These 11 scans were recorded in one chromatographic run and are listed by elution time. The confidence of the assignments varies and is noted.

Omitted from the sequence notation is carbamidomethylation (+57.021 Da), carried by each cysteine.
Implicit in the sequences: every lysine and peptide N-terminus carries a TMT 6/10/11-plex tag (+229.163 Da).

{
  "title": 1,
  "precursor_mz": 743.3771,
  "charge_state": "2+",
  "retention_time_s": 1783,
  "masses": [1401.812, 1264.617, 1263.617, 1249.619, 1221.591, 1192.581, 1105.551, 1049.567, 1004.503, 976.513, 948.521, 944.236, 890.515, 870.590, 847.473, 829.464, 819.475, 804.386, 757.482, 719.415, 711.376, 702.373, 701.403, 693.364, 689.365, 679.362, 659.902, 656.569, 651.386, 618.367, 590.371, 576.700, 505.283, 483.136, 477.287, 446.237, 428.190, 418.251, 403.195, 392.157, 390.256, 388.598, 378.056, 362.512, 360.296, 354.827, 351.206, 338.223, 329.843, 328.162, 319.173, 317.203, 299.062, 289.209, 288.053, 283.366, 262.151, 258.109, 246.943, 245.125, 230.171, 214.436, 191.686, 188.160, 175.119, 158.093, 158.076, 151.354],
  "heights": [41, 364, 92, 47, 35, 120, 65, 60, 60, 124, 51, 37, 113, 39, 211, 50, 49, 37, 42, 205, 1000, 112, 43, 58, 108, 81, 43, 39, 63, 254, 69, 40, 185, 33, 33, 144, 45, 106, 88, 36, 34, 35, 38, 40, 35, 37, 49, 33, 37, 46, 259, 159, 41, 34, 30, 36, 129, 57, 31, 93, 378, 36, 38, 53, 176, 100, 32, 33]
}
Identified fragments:
158.09 y1-17
175.12 y1
230.17 cleaved tag
245.13 y2-17
262.15 y2
289.21 a1
317.20 b1
390.26 a2
392.16 y3-17
418.25 b2
446.24 y4-64
477.29 a3
505.28 b3
590.37 a4
618.37 b4
701.40 b5-18
711.38 prec-64^2
719.42 b5
804.39 y7-64
819.48 a6
829.46 b6-18
847.47 b6
948.52 a7
976.51 b7
1004.50 y9-64
1105.55 y10-64
First choice: STSITQETM[+15.9949]SR
Chance of being right: 99%
Also possible: -

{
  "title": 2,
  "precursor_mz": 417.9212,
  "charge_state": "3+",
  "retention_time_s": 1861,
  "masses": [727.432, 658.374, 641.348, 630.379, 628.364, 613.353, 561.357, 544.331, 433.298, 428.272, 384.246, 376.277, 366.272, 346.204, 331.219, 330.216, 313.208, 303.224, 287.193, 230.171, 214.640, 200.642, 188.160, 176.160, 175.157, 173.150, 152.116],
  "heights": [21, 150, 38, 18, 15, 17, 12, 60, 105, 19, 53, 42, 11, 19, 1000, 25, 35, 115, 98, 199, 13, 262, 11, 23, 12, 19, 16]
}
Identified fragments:
230.17 cleaved tag
303.22 a1
331.22 b1
376.28 y1
428.27 b2
433.30 y2
544.33 y3-17
561.36 y3
613.35 y4-17
630.38 y4
727.43 y5
First choice: TPPPS[-18.0106]QGK
Chance of being right: 90%
Also possible: -

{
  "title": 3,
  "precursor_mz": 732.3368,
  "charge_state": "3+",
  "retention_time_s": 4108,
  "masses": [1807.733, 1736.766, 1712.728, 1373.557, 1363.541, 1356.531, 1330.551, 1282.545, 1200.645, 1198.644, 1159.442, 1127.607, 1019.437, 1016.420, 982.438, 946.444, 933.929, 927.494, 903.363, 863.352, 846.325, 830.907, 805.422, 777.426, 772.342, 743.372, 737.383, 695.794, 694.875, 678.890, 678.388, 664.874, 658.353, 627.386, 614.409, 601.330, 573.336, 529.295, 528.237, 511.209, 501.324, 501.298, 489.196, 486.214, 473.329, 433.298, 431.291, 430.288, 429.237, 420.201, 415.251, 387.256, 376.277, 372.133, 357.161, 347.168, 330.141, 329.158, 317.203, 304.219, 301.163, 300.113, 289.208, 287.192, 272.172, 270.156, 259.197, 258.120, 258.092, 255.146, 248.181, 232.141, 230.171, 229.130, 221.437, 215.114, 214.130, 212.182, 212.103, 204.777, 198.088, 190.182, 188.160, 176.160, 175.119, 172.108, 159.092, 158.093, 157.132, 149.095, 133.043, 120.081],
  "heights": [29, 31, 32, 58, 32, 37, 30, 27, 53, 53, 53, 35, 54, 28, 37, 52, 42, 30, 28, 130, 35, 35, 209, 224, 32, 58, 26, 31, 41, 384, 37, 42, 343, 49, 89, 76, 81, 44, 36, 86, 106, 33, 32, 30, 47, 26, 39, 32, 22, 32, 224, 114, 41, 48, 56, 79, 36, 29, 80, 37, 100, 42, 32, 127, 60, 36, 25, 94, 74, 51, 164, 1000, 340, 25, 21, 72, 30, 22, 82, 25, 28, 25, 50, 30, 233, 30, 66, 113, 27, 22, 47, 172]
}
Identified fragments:
120.08 F immonium
133.04 C(cam) immonium
158.09 y1-17
159.09 W immonium
175.12 y1
212.10 internal PN
214.13 y2-18
215.11 y2-17
230.17 cleaved tag
232.14 y2
258.09 internal PC
259.20 a1
287.19 b1
329.16 y3-18
330.14 y3-17
347.17 y3
357.16 internal PCV
372.13 internal PNC
387.26 a2
415.25 b2
528.24 internal PNCR
573.34 a3
601.33 b3
658.35 b4
695.79 y11^2
777.43 a5
805.42 b5
846.33 y7-17
863.35 y7
982.44 b14^2
1373.56 y11-17
First choice: GQWGFPNCRPCVCN[+0.9840]GR
Chance of being right: 99%
Also possible: -

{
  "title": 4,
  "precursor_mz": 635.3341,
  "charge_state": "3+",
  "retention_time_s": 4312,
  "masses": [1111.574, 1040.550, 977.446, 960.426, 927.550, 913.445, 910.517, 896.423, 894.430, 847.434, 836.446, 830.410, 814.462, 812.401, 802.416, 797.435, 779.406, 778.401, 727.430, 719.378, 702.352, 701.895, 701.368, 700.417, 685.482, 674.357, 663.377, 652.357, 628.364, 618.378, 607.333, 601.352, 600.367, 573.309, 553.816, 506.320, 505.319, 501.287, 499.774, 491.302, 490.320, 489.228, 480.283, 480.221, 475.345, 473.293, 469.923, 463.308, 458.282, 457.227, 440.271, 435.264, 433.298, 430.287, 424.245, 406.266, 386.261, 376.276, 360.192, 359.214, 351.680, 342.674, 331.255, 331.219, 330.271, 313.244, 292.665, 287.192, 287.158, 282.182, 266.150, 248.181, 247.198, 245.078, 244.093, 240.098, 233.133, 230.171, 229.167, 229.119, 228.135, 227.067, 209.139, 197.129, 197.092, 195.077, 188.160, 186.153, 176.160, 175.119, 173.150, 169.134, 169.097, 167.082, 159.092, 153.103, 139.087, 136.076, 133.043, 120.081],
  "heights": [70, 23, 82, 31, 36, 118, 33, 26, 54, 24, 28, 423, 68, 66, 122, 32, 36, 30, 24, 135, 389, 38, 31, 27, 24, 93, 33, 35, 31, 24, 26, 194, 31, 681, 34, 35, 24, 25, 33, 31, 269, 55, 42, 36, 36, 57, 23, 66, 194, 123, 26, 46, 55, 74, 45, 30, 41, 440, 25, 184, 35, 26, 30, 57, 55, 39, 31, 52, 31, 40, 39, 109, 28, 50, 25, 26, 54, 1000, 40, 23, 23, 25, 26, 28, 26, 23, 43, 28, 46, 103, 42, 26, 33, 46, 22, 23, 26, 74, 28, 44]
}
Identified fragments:
169.10 internal N[-17.0265]V-28
197.09 internal N[-17.0265]V
227.07 internal DE-18
228.14 internal VQ
230.17 cleaved tag
245.08 internal DE
331.22 a1
359.21 b1
376.28 y1
430.29 a2
440.27 b2-18
458.28 b2
473.29 y2-17
490.32 y2
573.31 b3
600.37 y3-18
601.35 y3-17
618.38 y3
674.36 a4
700.42 y4-17
702.35 b4
797.44 y5-17
802.42 a5
812.40 b5-18
814.46 y5
830.41 b5
910.52 y6-17
913.45 b6-64
927.55 y6
960.43 b6-17
977.45 b6
First choice: EVDEQM[+15.9949]LN[-17.0265]VQNK
Chance of being right: 65%
Also possible: something unlisted, 35%

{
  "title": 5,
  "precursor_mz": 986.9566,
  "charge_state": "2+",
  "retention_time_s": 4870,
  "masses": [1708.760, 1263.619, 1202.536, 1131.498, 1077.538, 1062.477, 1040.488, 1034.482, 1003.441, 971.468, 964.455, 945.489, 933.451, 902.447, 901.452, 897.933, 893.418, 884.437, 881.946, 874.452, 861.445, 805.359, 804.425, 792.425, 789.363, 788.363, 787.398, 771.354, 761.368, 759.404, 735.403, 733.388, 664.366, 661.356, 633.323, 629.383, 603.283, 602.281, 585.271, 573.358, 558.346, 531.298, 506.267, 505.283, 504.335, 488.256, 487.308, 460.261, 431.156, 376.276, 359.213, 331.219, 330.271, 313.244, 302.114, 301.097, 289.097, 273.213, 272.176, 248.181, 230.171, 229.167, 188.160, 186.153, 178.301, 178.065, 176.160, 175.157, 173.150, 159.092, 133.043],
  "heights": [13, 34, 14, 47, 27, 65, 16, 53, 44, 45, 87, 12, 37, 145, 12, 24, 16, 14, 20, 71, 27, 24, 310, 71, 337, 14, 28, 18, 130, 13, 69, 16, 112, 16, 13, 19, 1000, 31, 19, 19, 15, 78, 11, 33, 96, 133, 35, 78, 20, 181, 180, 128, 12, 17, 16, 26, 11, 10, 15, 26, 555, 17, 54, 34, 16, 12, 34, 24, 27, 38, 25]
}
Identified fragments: nothing assigned
First choice: unassigned

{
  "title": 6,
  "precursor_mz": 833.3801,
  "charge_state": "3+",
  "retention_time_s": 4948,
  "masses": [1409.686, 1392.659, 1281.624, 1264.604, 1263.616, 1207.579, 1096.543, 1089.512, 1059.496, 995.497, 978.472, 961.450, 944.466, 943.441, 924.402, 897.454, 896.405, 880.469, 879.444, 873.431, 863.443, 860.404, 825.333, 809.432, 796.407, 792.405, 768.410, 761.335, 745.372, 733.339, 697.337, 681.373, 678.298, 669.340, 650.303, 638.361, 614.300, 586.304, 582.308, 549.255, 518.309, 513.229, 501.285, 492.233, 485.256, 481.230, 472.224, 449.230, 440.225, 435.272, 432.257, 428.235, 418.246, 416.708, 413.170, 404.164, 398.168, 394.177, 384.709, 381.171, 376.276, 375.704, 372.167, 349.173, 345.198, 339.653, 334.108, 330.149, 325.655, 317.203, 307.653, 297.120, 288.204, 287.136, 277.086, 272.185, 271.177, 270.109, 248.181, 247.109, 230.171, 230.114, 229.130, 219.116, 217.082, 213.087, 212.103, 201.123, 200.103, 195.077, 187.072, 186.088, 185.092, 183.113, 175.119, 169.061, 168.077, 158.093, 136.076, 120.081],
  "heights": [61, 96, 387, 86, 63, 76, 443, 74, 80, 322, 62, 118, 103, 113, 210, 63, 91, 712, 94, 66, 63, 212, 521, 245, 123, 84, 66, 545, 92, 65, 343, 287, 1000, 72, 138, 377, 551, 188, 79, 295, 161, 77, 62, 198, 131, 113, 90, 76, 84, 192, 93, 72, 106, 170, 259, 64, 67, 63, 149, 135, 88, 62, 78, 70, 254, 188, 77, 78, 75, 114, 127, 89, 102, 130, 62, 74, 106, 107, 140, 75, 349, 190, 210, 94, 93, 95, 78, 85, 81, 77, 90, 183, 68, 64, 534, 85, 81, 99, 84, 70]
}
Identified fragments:
120.08 F immonium
136.08 Y immonium
158.09 y1-17
175.12 y1
230.17 cleaved tag
271.18 y2-17
288.20 y2
317.20 a1
345.20 b1
418.25 y3-17
435.27 y3
518.31 y4-64
582.31 y4
681.37 y5-64
745.37 y5
809.43 y6-64
825.33 b5
873.43 y6
880.47 y7-64
896.41 a6
924.40 b6
944.47 y7
995.50 y8-64
1059.50 y8
1096.54 y9-64
1281.62 y11-64
1409.69 y12-64
First choice: DM[+31.9898]GEMVTQGQTDAQYM[+15.9949]FLR
Chance of being right: 50%
Also possible: DMGEM[+31.9898]VTQGQTDAQYM[+15.9949]FLR, 35%
Same sequence; the site is what is uncertain.

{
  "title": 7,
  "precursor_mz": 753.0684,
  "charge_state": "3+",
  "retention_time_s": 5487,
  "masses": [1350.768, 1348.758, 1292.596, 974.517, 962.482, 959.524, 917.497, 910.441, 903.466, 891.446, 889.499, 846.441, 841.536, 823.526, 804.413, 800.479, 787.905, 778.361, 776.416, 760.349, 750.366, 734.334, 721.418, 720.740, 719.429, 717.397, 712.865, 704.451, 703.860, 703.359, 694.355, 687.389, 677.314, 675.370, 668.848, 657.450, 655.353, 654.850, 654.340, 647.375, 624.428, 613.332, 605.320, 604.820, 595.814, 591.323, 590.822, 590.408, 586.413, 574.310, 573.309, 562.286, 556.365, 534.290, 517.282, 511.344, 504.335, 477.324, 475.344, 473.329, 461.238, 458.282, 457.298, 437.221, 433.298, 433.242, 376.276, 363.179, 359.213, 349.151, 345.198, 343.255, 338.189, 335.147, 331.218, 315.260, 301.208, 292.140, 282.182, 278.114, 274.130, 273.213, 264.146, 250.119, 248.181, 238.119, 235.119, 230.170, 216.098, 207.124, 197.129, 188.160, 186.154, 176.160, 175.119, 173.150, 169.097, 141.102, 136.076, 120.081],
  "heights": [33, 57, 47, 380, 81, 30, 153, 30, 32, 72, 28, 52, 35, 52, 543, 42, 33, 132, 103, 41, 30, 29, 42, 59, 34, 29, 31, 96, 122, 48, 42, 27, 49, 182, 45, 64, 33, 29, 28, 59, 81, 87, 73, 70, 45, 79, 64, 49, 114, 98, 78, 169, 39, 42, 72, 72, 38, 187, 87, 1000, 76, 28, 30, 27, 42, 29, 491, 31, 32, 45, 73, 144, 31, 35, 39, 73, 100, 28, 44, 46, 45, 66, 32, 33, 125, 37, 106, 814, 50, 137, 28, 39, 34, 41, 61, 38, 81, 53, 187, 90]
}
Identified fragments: nothing assigned
First choice: not identified

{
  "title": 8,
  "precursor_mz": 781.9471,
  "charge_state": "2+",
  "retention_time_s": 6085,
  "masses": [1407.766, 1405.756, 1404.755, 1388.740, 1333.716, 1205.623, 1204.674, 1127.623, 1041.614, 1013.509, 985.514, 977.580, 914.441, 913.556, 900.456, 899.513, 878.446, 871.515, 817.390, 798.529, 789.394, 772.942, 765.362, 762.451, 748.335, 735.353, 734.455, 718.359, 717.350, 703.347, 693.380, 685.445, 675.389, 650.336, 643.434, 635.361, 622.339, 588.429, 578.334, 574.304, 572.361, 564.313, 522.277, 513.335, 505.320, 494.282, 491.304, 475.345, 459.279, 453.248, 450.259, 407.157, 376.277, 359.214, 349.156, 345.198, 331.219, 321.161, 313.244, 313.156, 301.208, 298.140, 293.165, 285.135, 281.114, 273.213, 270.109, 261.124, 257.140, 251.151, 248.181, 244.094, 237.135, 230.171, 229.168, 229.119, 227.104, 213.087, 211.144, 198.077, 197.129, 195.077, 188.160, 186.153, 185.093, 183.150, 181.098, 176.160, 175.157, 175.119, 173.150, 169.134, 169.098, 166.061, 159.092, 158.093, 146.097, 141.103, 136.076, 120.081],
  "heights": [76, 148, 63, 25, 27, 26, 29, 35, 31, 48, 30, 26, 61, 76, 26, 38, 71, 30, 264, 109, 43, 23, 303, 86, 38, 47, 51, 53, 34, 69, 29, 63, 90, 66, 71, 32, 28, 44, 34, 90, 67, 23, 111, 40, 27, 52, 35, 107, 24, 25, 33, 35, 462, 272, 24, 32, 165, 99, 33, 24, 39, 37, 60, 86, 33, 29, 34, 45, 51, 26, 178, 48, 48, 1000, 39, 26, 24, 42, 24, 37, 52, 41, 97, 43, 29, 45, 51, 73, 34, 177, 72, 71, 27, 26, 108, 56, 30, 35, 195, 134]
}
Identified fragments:
136.08 Y immonium
230.17 cleaved tag
331.22 a1
359.21 b1
376.28 y1
407.16 internal YQD
475.35 y2
494.28 a2
522.28 b2
572.36 y3
622.34 a3
650.34 b3
685.45 y4
748.34 b4-17
765.36 b4
772.94 prec-18^2
798.53 y5
878.45 b5
913.56 y6
1041.61 y7
1204.67 y8
First choice: EYQDLLN[-17.0265]VK
Chance of being right: 75%
Also possible: something unlisted, 25%

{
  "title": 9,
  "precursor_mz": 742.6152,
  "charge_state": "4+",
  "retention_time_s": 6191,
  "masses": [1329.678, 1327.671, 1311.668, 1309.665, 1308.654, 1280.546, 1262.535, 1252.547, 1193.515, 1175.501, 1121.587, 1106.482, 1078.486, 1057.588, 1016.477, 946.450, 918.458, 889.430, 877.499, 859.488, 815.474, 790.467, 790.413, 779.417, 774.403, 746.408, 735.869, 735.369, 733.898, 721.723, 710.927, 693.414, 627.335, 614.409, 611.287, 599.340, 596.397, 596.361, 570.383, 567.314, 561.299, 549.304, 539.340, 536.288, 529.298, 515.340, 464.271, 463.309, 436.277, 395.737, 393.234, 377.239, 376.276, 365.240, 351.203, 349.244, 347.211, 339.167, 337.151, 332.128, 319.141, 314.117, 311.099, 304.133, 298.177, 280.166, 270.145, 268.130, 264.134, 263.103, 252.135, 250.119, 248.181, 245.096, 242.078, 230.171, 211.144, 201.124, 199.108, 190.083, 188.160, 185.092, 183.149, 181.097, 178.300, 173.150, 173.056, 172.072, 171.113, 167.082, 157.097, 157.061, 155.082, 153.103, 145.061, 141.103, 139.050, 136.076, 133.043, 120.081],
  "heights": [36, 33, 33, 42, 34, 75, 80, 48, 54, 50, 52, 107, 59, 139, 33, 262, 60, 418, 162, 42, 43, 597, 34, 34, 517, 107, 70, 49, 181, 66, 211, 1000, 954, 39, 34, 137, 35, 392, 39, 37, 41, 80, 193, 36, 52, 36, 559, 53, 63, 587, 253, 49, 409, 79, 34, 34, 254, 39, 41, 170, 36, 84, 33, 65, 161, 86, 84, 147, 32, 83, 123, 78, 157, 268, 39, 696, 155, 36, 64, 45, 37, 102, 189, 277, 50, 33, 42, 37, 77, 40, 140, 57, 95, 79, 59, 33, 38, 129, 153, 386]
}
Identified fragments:
120.08 F immonium
133.04 C(cam) immonium
136.08 Y immonium
145.06 internal N[+0.9840]G-28
155.08 internal PG
157.10 internal SP-28
167.08 internal SP-18
171.11 internal PT-28
173.06 internal N[+0.9840]G
181.10 internal PT-18
183.15 internal PL-28
185.09 internal SP
199.11 internal PT
201.12 internal LS
211.14 internal PL
230.17 cleaved tag
245.10 internal PM[+15.9949]
252.14 internal PPG
263.10 internal FN[+0.9840]
270.15 internal PTA
280.17 internal PLS-18
298.18 internal PLS
314.12 internal SPM[+15.9949]-18
332.13 internal SPM[+15.9949]
339.17 internal SPPG
347.21 y4^2
365.24 a1
376.28 y1
393.23 b1
395.74 y5^2
436.28 a2
464.27 b2
529.30 y8-64^2
539.34 y2
561.30 y8^2
567.31 internal PTAPLS
596.36 y3
599.34 a3
627.34 b3
693.41 y4
746.41 a4
774.40 b4
790.47 y5
859.49 y6-18
877.50 y6
889.43 b5
918.46 a6
946.45 b6
1057.59 y8-64
1078.49 a7
1106.48 b7
1121.59 y8
1175.50 b8-18
1193.52 b8
1252.55 a9
1262.54 b9-18
1280.55 b9
First choice: YAYFN[+0.9840]GCSSPTAPLSPM[+15.9949]SPPGYK
Chance of being right: 85%
Also possible: YAYFN[+0.9840]GCSSPTAPLSP[+15.9949]MSPPGYK, 15%
Same sequence; the site is what is uncertain.

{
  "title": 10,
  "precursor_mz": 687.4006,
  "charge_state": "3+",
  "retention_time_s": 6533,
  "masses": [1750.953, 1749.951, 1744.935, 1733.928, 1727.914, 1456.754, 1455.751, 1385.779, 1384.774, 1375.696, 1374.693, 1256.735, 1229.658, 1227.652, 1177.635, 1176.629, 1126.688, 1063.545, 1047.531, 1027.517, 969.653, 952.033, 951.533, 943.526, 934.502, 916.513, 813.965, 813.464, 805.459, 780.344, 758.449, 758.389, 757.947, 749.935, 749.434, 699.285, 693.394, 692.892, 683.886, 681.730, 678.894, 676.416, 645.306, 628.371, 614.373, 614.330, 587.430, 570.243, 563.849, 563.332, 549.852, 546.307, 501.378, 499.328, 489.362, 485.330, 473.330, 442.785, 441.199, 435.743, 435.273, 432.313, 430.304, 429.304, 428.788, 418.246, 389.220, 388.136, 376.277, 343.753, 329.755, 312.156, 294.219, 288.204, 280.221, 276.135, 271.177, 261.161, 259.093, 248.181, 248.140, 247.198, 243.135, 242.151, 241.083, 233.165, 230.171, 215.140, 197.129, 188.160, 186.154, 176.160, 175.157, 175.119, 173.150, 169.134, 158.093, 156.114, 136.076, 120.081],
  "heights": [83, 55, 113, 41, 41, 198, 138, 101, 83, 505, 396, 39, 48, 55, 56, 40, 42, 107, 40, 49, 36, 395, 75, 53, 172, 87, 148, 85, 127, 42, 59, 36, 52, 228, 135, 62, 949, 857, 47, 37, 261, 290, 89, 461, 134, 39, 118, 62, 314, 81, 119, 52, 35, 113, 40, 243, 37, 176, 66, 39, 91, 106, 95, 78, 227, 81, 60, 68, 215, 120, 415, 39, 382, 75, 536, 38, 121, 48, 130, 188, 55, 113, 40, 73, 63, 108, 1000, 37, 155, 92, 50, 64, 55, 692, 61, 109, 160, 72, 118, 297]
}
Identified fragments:
120.08 F immonium
158.09 y1-17
175.12 y1
215.14 internal LE-28
230.17 cleaved tag
233.17 internal FL-28
241.08 internal EE-18
242.15 internal IQ
243.14 internal LE
248.14 internal QF-28
259.09 internal EE
261.16 internal FL
271.18 y2-17
276.14 internal QF
288.20 y2
294.22 b1^2
312.16 internal ES[-18.0106]L
343.75 b2^2
388.14 internal EEE
389.22 internal IQF
418.25 y3-17
435.27 y3
441.20 internal ES[-18.0106]LE
442.79 b4^2
499.33 b5^2
546.31 y4-17
563.33 y4
563.85 b6^2
587.43 b1
614.33 y10-18^2
628.37 b7^2
676.42 y5
681.73 prec-17^3
683.89 b8-18^2
692.89 b8^2
693.39 b8^2 13C
749.43 b9^2
749.94 b9^2 13C
805.46 y6
813.46 b10^2
813.97 b10^2 13C
934.50 y7
1063.55 y8
1126.69 b6
1176.63 y9
1177.64 y9 13C
1374.69 y11
1375.70 y11 13C
1384.77 b8
1385.78 b8 13C
1455.75 y12-18
1456.75 y12-18 13C
First choice: KVES[-18.0106]LEEEIQFLR
Chance of being right: 65%
Also possible: KVE[-18.0106]SLEEEIQFLR, 25%
Same sequence; the site is what is uncertain.

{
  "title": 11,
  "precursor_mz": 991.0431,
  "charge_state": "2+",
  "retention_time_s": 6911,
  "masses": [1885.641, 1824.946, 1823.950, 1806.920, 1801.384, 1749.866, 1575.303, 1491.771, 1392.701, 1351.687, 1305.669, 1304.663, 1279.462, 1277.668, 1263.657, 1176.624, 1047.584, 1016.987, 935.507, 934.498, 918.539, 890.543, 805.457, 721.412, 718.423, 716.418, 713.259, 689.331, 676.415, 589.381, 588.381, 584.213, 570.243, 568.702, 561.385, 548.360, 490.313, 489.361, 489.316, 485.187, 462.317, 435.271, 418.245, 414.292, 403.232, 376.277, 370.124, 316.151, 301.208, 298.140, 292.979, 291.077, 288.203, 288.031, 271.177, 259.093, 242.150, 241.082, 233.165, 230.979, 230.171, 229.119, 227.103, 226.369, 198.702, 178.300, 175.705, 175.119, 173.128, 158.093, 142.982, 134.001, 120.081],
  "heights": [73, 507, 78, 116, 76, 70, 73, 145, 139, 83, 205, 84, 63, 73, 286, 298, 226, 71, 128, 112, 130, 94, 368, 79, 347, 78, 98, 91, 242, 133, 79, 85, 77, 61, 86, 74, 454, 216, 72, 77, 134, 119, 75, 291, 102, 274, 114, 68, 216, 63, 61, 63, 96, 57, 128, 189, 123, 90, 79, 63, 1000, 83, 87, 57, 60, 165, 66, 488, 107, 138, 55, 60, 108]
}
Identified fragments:
120.08 F immonium
230.17 cleaved tag
298.14 internal P[+15.9949]PS
316.15 internal SEV
376.28 y1
490.31 y2
589.38 y3
718.42 y4
805.46 y5
918.54 y6
1047.58 y7-18
1176.62 b8
1263.66 b9
1392.70 b10
1491.77 b11
First choice: IP[+15.9949]PSEM[+15.9949]FLSEVNK
Chance of being right: 30%
Also possible: IPP[+15.9949]SEM[+15.9949]FLSEVNK, 30%; something unlisted, 40%
Same sequence; the site is what is uncertain.

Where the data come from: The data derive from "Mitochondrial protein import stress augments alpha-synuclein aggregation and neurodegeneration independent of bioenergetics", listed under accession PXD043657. The specimen is from Mus musculus. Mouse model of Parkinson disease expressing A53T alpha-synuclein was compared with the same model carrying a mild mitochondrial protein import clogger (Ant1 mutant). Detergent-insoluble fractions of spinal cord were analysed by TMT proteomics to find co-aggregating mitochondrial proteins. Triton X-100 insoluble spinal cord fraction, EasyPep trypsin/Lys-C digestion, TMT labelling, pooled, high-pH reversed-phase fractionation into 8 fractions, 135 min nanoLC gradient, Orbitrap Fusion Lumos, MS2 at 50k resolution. Conditions of this sample: material: spinal cord, Triton X-100 insoluble fraction; extract: 0.5% Triton X-100 insoluble fraction. The proteins underwent trypsin digestion. The data come from Orbitrap Fusion Lumos.